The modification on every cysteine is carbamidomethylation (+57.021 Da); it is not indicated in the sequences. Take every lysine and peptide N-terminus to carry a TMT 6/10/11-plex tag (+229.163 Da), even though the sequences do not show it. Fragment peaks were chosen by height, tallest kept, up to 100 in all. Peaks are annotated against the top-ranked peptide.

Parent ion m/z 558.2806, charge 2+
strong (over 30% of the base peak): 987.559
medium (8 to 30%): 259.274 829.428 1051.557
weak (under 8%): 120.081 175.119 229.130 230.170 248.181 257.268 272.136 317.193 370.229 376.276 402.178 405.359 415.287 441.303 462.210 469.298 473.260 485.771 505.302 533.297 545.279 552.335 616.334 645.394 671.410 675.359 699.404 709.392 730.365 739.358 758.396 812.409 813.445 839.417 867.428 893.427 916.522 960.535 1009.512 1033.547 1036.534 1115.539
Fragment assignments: 120.081 [imm. F]; 175.119 [y1]; 230.170 [tag ion]; 272.136 [y2-17]; 370.229 [b2-64]; 469.298 [b3-64]; 505.302 [a3]; 533.297 [b3]; 616.334 [b4-64]; 675.359 [y6-64]; 739.358 [y6]
ID: M[+15.9949]GVM[+15.9949]FNR, fairly high
PTMs: oxidation on M1 and oxidation on M4 | Formula: C44[13C]4H79N12[15N]O13S2 | Theoretical neutral mass: 1114.5466 Da | Precursor error: +0.0 ppm | Backbone bonds with an ion: 3 of 6 | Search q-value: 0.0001 | Organism: Bacillus subtilis

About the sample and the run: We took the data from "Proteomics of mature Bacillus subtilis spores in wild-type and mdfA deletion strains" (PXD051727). The biological source of the sample is Bacillus subtilis PY79. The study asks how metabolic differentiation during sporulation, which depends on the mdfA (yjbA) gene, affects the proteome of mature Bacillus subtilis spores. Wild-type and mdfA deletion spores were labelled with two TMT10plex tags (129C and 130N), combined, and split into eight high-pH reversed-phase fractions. Sample conditions: strain: PY79; material: mature spores; extract: high pH reversed-phase peptide fraction; fraction: 5. Cleaved with trypsin. The spectra were recorded on Orbitrap Fusion.